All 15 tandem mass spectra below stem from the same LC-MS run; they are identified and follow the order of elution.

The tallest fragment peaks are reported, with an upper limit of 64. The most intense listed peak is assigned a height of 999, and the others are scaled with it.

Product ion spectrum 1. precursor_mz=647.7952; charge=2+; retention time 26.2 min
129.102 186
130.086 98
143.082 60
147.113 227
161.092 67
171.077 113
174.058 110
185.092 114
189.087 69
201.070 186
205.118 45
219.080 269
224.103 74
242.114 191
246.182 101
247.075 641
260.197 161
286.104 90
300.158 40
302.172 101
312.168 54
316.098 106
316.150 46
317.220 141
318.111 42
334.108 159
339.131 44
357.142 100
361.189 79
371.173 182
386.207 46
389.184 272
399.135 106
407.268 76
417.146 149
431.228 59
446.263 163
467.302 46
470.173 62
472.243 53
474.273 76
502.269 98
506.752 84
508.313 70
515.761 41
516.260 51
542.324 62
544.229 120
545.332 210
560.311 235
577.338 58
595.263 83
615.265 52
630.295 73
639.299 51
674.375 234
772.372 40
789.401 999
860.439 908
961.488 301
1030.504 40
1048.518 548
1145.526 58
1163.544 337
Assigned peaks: 147.113 = y1, 246.182 = y2, 1163.544 = y11, 129.102 = y1-H2O, 130.086 = y1-NH3, 1145.526 = y11-H2O, 639.299 = precursor-NH3++
Peptide candidates:
- MTTETGPDSEVK, probability 90%
Modifications: none; Species: Mus musculus

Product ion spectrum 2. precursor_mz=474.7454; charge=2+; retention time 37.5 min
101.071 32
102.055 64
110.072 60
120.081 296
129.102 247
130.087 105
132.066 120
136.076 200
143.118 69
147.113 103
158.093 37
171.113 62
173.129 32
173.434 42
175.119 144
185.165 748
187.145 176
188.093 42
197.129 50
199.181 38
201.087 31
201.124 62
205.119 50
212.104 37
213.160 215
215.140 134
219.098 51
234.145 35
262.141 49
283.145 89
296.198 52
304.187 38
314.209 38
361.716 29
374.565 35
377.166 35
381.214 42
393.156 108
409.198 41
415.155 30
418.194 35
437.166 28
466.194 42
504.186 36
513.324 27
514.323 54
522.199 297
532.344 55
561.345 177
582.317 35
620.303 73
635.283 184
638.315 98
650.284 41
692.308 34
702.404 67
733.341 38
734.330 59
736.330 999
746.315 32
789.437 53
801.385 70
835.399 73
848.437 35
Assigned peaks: 175.119 = y1, 393.156 = y3, 522.199 = y4, 635.283 = y5, 736.330 = y6, 835.399 = y7, 213.160 = b2, 314.209 = b3, 158.093 = y1-NH3, 504.186 = y4-H2O, 409.198 = y7-H2O++, 296.198 = b3-H2O, 185.165 = a2, 173.129 = internal VT-CO, 187.145 = internal TI-CO, 197.129 = internal TI-H2O, 201.124 = internal VT, 215.140 = internal TI, 102.055 = immonium E
Peptide candidates:
- LVTIEC[+58.0055]GR, probability 90%
Species: Mus musculus

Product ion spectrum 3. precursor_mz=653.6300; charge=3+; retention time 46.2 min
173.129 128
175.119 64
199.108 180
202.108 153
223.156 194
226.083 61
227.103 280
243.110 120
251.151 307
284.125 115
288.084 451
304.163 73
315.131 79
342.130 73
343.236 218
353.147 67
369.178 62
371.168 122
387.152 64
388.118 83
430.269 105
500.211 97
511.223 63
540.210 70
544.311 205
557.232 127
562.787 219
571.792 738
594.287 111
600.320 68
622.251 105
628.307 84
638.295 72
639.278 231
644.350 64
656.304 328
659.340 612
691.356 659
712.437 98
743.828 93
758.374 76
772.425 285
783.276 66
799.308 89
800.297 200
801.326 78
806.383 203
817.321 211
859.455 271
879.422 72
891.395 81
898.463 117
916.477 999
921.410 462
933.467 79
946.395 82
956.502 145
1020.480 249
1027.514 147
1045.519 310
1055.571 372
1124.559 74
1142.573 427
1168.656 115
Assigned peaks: 343.236 = y3, 430.269 = y4, 544.311 = y5, 659.340 = y6, 772.425 = y7, 859.455 = y8, 916.477 = y9, 1045.519 = y10, 1142.573 = y11, 571.792 = y11++, 243.110 = b2, 371.168 = b3, 500.211 = b4, 557.232 = b5, 656.304 = b6, 817.321 = b7, 898.463 = y9-H2O, 1027.514 = y10-H2O, 1124.559 = y11-H2O, 562.787 = y11-H2O++, 226.083 = b2-NH3, 540.210 = b5-NH3, 638.295 = b6-H2O, 639.278 = b6-NH3, 799.308 = b7-H2O, 800.297 = b7-NH3, 628.307 = a6, 199.108 = internal PE-CO, 227.103 = internal PE, 284.125 = internal PEG, 315.131 = internal QEG, 388.118 = internal C[+58.0055]PE
Peptide candidates:
- NQQEGVC[+58.0055]PEGSIDNSPVK, probability 90%
Species: Mus musculus

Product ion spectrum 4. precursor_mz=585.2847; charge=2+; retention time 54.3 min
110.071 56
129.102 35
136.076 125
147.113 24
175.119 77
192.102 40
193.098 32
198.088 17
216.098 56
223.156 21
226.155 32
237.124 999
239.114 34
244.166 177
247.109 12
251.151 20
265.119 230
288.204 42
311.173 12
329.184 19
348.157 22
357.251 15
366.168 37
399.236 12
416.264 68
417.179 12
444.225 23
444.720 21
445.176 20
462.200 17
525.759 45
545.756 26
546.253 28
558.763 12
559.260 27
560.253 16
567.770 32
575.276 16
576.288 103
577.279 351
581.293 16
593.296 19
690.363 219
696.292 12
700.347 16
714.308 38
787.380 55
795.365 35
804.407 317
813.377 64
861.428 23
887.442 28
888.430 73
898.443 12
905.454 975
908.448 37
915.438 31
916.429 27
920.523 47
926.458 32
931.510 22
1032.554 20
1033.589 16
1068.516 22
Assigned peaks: 175.119 = y1, 288.204 = y2, 416.264 = y3, 577.279 = y4, 690.363 = y5, 804.407 = y6, 905.454 = y7, 1068.516 = y8, 265.119 = b2, 366.168 = b3, 593.296 = b5, 399.236 = y3-NH3, 559.260 = y4-H2O, 560.253 = y4-NH3, 787.380 = y6-NH3, 887.442 = y7-H2O, 888.430 = y7-NH3, 444.225 = y7-H2O++, 444.720 = y7-NH3++, 525.759 = y8-H2O++, 247.109 = b2-H2O, 348.157 = b3-H2O, 462.200 = b4-H2O, 237.124 = a2, 198.088 = internal TN-H2O, 216.098 = internal TN, 311.173 = internal TNL-H2O, 329.184 = internal TNL, 136.076 = immonium Y
Peptide candidates:
- TYTNLC[+58.0055]QLR, probability 90%
Species: Mus musculus
Another precursor seems to contribute: HTMSWAVIPK/2 at m/z 585.31, with 147.113 = y1, 239.114 = b2, 244.166 = y2, 357.251 = y3, 714.308 = b6, 813.377 = b7, 926.458 = b8, 931.510 = y8, 1032.554 = y9

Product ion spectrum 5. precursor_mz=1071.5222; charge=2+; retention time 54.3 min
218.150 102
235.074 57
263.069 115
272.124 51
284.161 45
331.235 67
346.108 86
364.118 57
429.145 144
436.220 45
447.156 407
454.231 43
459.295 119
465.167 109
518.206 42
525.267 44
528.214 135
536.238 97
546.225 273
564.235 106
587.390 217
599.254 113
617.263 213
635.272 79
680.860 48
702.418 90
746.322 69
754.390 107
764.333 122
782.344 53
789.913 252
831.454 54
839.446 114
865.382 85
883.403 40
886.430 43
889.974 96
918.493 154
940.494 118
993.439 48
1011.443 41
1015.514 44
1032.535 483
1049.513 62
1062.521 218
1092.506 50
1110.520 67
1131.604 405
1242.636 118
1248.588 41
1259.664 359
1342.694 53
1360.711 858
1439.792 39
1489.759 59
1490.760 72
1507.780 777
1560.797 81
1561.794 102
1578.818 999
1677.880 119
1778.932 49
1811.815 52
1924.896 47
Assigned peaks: 218.150 = y2, 331.235 = y3, 459.295 = y5, 587.390 = y6, 702.418 = y7, 831.454 = y8, 918.493 = y9, 1032.535 = y10, 1131.604 = y11, 1259.664 = y12, 1360.711 = y13, 680.860 = y13++, 1507.780 = y14, 754.390 = y14++, 1578.818 = y15, 789.913 = y15++, 1677.880 = y16, 839.446 = y16++, 1778.932 = y17, 889.974 = y17++, 940.494 = y18++, 263.069 = b2, 364.118 = b3, 465.167 = b4, 564.235 = b5, 635.272 = b6, 782.344 = b7, 1011.443 = b9, 1110.520 = b10, 1811.815 = b17, 1924.896 = b18, 1015.514 = y10-NH3, 1242.636 = y12-NH3, 1342.694 = y13-H2O, 1489.759 = y14-H2O, 1490.760 = y14-NH3, 1560.797 = y15-H2O, 1561.794 = y15-NH3, 346.108 = b3-H2O, 447.156 = b4-H2O, 546.225 = b5-H2O, 617.263 = b6-H2O, 764.333 = b7-H2O, 865.382 = b8-H2O, 993.439 = b9-H2O, 1092.506 = b10-H2O, 235.074 = a2, 536.238 = a5, 1062.521 = precursor-H2O++
Peptide candidates:
- TC[+58.0055]TTVAFTQVNSEDKGALAK, probability 90%
Species: Mus musculus

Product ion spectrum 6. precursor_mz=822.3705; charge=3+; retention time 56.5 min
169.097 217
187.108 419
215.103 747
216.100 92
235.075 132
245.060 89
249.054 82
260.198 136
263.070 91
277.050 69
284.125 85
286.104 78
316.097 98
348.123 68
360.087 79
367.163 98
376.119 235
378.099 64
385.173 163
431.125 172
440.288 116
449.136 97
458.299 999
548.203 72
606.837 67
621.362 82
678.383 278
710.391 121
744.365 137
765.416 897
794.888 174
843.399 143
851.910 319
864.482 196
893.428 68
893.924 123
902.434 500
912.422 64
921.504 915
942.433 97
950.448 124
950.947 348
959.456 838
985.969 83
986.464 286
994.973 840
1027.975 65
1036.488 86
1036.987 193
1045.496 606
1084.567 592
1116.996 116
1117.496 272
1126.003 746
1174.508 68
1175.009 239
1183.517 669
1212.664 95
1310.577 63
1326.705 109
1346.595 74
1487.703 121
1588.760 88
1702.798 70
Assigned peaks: 260.198 = y2, 458.299 = y4, 621.362 = y5, 678.383 = y6, 765.416 = y7, 864.482 = y8, 921.504 = y9, 1084.567 = y10, 1212.664 = y11, 606.837 = y11++, 1326.705 = y12, 744.365 = y13++, 1588.760 = y14, 794.888 = y14++, 1702.798 = y15, 851.910 = y15++, 902.434 = y16++, 959.456 = y17++, 994.973 = y18++, 1045.496 = y19++, 1126.003 = y20++, 1183.517 = y21++, 215.103 = b2, 376.119 = b3, 548.203 = b5, 440.288 = y4-H2O, 843.399 = y15-NH3++, 893.428 = y16-H2O++, 893.924 = y16-NH3++, 950.448 = y17-H2O++, 950.947 = y17-NH3++, 985.969 = y18-H2O++, 986.464 = y18-NH3++, 1036.488 = y19-H2O++, 1036.987 = y19-NH3++, 1116.996 = y20-H2O++, 1117.496 = y20-NH3++, 1174.508 = y21-H2O++, 1175.009 = y21-NH3++, 187.108 = a2, 348.123 = a3, 216.100 = internal NT, 235.075 = internal C[+58.0055]T-CO, 245.060 = internal C[+58.0055]T-H2O, 249.054 = internal DC[+58.0055]-CO, 263.070 = internal C[+58.0055]T, 277.050 = internal DC[+58.0055], 360.087 = internal DC[+58.0055]T-H2O, 378.099 = internal DC[+58.0055]T, 449.136 = internal DC[+58.0055]TA
Peptide candidates:
- VDC[+58.0055]TANTNTC[+58.0055]NKYGVSGYPTLK, probability 90%
Species: Mus musculus

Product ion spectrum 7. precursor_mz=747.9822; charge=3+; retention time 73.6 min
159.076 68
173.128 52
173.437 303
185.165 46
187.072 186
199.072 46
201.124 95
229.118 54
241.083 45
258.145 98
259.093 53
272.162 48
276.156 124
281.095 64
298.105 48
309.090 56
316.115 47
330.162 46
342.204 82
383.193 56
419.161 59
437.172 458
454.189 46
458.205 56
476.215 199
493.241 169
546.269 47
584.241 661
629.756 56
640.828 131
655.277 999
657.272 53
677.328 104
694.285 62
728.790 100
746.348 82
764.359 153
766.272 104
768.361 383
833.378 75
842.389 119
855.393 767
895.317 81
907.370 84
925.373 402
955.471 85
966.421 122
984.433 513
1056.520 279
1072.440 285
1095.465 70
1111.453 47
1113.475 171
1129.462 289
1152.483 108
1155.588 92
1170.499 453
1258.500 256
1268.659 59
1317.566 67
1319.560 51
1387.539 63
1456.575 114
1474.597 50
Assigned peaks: 276.156 = y2, 437.172 = y3, 584.241 = y4, 655.277 = y5, 768.361 = y6, 855.393 = y7, 984.433 = y8, 1113.475 = y9, 1170.499 = y10, 1317.566 = y11, 493.241 = b4, 677.328 = b6, 764.359 = b7, 925.373 = b8, 1072.440 = b9, 1129.462 = b10, 1258.500 = b11, 629.756 = b11++, 1387.539 = b12, 694.285 = b12++, 258.145 = y2-H2O, 419.161 = y3-H2O, 966.421 = y8-H2O, 1095.465 = y9-H2O, 1152.483 = y10-H2O, 476.215 = b4-NH3, 330.162 = b6-H2O++, 746.348 = b7-H2O, 907.370 = b8-H2O, 454.189 = b8-H2O++, 1111.453 = b10-H2O, 1456.575 = b13-H2O, 728.790 = b13-H2O++, 159.076 = internal GE-CO, 173.128 = internal SL-CO, 187.072 = internal GE, 201.124 = internal SL, 241.083 = internal EE-H2O, 259.093 = internal EE, 272.162 = internal SLA, 281.095 = internal C[+58.0055]F-CO, 298.105 = internal GEE-H2O, 309.090 = internal C[+58.0055]F, 316.115 = internal GEE
Peptide candidates:
- KYSNPSSC[+58.0055]FGEESLAFC[+58.0055]EK, probability 90%
Species: Mus musculus
Another precursor seems to contribute: EVLVTIESSGTFSK/2 at m/z 748.89, with 229.118 = b2, 342.204 = b3, 842.389 = y8, 955.471 = y9, 1056.520 = y10, 1155.588 = y11, 1268.659 = y12

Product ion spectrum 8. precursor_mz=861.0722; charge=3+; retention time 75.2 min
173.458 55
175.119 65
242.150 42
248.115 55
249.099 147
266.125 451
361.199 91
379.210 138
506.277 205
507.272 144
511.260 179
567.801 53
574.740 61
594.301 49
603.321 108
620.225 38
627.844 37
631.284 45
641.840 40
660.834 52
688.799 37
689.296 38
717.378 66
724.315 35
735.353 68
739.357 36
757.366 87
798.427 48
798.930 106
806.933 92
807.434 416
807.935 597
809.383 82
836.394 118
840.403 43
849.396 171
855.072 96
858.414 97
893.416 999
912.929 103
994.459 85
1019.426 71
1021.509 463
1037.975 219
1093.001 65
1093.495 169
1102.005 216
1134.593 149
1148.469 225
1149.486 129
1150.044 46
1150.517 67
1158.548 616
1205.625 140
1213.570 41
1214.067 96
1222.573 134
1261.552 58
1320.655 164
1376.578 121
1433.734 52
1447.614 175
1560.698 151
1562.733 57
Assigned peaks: 175.119 = y1, 506.277 = y4, 735.353 = y6, 836.394 = y7, 893.416 = y8, 1021.509 = y9, 511.260 = y9++, 1134.593 = y10, 567.801 = y10++, 1205.625 = y11, 603.321 = y11++, 1320.655 = y12, 660.834 = y12++, 1433.734 = y13, 717.378 = y13++, 912.929 = y16++, 994.459 = y17++, 1037.975 = y18++, 1102.005 = y19++, 1158.548 = y20++, 1222.573 = y21++, 266.125 = b2, 379.210 = b3, 507.272 = b4, 594.301 = b5, 757.366 = b6, 858.414 = b7, 1019.426 = b8, 1148.469 = b9, 574.740 = b9++, 1261.552 = b10, 631.284 = b10++, 1376.578 = b11, 688.799 = b11++, 1447.614 = b12, 724.315 = b12++, 1560.698 = b13, 1093.001 = y19-H2O++, 1093.495 = y19-NH3++, 1150.044 = y20-NH3++, 1213.570 = y21-H2O++, 1214.067 = y21-NH3++, 248.115 = b2-H2O, 249.099 = b2-NH3, 361.199 = b3-H2O, 739.357 = b6-H2O, 840.403 = b7-H2O, 855.072 = precursor-H2O+++, 242.150 = internal QI, 689.296 = b11++ M+1, 1149.486 = b9 M+1
Peptide candidates:
- HQIQSYTC[+58.0055]EIDALKGTNDSLMR, probability 90%
Species: Mus musculus

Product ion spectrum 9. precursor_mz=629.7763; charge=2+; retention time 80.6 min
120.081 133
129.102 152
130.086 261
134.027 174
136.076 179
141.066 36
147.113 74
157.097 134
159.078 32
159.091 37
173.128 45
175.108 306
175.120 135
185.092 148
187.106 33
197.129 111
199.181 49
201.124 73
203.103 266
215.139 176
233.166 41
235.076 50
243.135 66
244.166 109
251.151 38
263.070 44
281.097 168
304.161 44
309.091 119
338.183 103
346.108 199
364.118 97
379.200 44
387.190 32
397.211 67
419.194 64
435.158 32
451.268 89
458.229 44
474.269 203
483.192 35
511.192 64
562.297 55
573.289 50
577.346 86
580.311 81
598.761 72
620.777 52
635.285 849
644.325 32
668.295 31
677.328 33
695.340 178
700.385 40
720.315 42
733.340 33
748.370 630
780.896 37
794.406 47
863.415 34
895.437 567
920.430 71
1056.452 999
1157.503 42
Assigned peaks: 175.120 = y1, 304.161 = y2, 474.269 = y4, 635.285 = y5, 748.370 = y6, 895.437 = y7, 1056.452 = y8, 1157.503 = y9, 203.103 = b2, 364.118 = b3, 511.192 = b4, 185.092 = b2-H2O, 346.108 = b3-H2O, 175.108 = a2, 483.192 = a4, 620.777 = precursor-H2O++, 215.139 = internal LE-CO, 235.076 = internal TC[+58.0055]-CO, 243.135 = internal LE, 263.070 = internal TC[+58.0055], 281.097 = internal C[+58.0055]F-CO, 309.091 = internal C[+58.0055]F, 120.081 = immonium F
Peptide candidates:
- TTC[+58.0055]FIC[+58.0055]GLER, probability 90%

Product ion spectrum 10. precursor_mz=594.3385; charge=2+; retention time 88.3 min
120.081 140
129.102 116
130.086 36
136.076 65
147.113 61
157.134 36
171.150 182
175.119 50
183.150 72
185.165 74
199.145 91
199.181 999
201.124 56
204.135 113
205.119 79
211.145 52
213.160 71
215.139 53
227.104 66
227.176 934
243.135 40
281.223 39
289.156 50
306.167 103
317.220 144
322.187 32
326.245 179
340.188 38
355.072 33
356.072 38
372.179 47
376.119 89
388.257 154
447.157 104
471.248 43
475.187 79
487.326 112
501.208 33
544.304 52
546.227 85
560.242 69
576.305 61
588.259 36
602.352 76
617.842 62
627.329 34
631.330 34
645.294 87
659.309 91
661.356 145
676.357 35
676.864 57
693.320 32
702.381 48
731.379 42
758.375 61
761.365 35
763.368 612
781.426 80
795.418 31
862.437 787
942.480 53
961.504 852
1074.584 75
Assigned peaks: 147.113 = y1, 204.135 = y2, 317.220 = y3, 388.257 = y4, 487.326 = y5, 602.352 = y6, 763.368 = y7, 862.437 = y8, 961.504 = y9, 1074.584 = y10, 227.176 = b2, 326.245 = b3, 129.102 = y1-H2O, 130.086 = y1-NH3, 199.181 = a2, 171.150 = internal VV-CO, 185.165 = internal LV-CO, 199.145 = internal VV, 213.160 = internal LV, 376.119 = internal VC[+58.0055]D, 447.157 = internal C[+58.0055]DVA, 475.187 = internal VVC[+58.0055]D
Peptide candidates:
- LLVVC[+58.0055]DVALGK, probability 90%
Species: Mus musculus

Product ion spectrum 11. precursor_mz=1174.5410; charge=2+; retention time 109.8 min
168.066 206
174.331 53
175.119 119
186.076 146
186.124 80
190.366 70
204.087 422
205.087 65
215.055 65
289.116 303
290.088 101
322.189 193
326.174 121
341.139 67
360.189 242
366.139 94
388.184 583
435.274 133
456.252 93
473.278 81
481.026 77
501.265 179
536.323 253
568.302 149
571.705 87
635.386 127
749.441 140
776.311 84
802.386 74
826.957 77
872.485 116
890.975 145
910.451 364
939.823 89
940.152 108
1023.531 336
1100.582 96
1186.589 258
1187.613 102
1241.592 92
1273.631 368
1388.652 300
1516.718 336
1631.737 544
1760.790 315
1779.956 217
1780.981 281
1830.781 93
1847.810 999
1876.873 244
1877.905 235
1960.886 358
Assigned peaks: 175.119 = y1, 322.189 = y2, 435.274 = y3, 536.323 = y4, 635.386 = y5, 749.441 = y6, 910.451 = y7, 1023.531 = y8, 1186.589 = y9, 1273.631 = y10, 1388.652 = y11, 1516.718 = y12, 1631.737 = y13, 1760.790 = y14, 1847.810 = y15, 1960.886 = y16, 289.116 = b3, 388.184 = b4, 501.265 = b5, 1830.781 = y15-NH3, 360.189 = a4, 473.278 = a5
Peptide candidates:
- SSNVLSEDQDSYLC[+58.0055]NVTLFR, probability 90%
Species: Mus musculus

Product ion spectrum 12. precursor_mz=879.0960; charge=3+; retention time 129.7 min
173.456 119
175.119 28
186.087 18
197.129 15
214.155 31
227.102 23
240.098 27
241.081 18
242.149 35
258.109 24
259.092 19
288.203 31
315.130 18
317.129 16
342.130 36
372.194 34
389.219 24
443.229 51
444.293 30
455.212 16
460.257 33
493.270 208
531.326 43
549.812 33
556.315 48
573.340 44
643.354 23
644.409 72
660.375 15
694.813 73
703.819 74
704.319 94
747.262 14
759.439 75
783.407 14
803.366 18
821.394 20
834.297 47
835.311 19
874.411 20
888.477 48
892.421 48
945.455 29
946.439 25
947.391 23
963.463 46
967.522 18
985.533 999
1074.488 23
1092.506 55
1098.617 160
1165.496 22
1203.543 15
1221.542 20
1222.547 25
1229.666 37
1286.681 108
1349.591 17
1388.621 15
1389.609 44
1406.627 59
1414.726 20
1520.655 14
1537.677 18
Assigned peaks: 175.119 = y1, 288.203 = y2, 444.293 = y4, 531.326 = y5, 644.409 = y6, 759.439 = y7, 888.477 = y8, 985.533 = y9, 493.270 = y9++, 1098.617 = y10, 549.812 = y10++, 1229.666 = y11, 1286.681 = y12, 1414.726 = y13, 242.149 = b2, 389.219 = b3, 460.257 = b4, 573.340 = b5, 660.375 = b6, 821.394 = b7, 892.421 = b8, 963.463 = b9, 1092.506 = b10, 1221.542 = b11, 1406.627 = b13, 1537.677 = b14, 967.522 = y9-H2O, 372.194 = b3-NH3, 443.229 = b4-NH3, 556.315 = b5-NH3, 874.411 = b8-H2O, 945.455 = b9-H2O, 946.439 = b9-NH3, 1074.488 = b10-H2O, 1203.543 = b11-H2O, 1388.621 = b13-H2O, 1389.609 = b13-NH3, 1520.655 = b14-NH3, 214.155 = a2, 186.087 = internal QG, 227.102 = internal PE, 240.098 = internal EQ-H2O, 241.081 = internal EE-H2O, 258.109 = internal EQ, 259.092 = internal EE, 315.130 = internal EQG, 317.129 = internal QGM, 342.130 = internal PED, 455.212 = internal LPED, 1222.547 = b11 M+1
Peptide candidates:
- QLFALSC[+58.0055]AAEEQGMLPEDLSGVIR, probability 90%
Species: Mus musculus

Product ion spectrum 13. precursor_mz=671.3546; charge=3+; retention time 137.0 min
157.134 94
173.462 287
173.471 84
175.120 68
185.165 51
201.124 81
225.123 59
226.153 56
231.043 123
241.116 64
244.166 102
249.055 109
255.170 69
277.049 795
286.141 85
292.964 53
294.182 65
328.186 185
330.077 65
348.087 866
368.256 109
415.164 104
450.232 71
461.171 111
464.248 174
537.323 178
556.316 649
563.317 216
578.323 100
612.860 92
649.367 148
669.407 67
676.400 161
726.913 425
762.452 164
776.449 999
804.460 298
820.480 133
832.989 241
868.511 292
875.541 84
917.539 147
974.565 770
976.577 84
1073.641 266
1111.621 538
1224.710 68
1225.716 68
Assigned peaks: 175.120 = y1, 464.248 = y4, 563.317 = y5, 676.400 = y6, 804.460 = y7, 917.539 = y8, 974.565 = y9, 1111.621 = y10, 556.316 = y10++, 1224.710 = y11, 612.860 = y11++, 669.407 = y12++, 726.913 = y13++, 776.449 = y14++, 832.989 = y15++, 868.511 = y16++, 277.049 = b2, 348.087 = b3, 461.171 = b4, 330.077 = b3-H2O, 249.055 = a2, 328.186 = internal IVD, 1225.716 = y11 M+1
Peptide candidates:
- C[+58.0055]DAIVDLIHGIQIVSTTR, probability 90%
Species: Mus musculus

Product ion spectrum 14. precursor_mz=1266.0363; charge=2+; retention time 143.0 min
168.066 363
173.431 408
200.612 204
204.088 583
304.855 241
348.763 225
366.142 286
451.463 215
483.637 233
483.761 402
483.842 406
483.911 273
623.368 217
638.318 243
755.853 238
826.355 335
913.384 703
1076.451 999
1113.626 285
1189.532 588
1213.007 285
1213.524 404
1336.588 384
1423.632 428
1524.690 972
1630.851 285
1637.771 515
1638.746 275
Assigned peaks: 826.355 = y6, 913.384 = y7, 1076.451 = y8, 1189.532 = y9, 1336.588 = y10, 1423.632 = y11, 1524.690 = y12, 1637.771 = y13, 1213.524 = y20-H2O++
Peptide candidates:
- SLDDSC[+58.0055]SQLTSFLYSFC[+58.0055]QQSR, probability 90%
Species: Mus musculus

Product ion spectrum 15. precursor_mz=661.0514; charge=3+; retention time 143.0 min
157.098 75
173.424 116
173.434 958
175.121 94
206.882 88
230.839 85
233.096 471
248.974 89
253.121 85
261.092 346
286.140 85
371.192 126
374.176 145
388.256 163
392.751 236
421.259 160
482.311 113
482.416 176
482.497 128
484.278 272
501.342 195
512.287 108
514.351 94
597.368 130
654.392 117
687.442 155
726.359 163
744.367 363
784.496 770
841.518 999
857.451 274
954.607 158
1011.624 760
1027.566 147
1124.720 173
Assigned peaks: 388.256 = y4, 501.342 = y5, 687.442 = y7, 784.496 = y8, 392.751 = y8++, 841.518 = y9, 421.259 = y9++, 954.607 = y10, 1011.624 = y11, 1124.720 = y12, 261.092 = b2, 374.176 = b3, 744.367 = b7, 857.451 = b8, 1027.566 = b10, 726.359 = b7-H2O, 233.096 = a2, 371.192 = internal PSSV, 484.278 = internal PSSVI, 597.368 = internal PSSVII
Peptide candidates:
- C[+58.0055]VLPSSVIIGLGPSVLGLAK, probability 90%
Species: Mus musculus

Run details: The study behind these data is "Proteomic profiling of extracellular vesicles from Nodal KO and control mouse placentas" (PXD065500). The sample was sourced from Mus musculus. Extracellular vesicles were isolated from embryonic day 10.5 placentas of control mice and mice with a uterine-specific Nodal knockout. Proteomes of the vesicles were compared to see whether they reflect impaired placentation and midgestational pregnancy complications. Sample conditions: material: placental extracellular vesicles; time: embryonic day 10.5; extract: size exclusion chromatography EVs, gel band. The sample was digested using trypsin. The mass spectrometer was Orbitrap Fusion.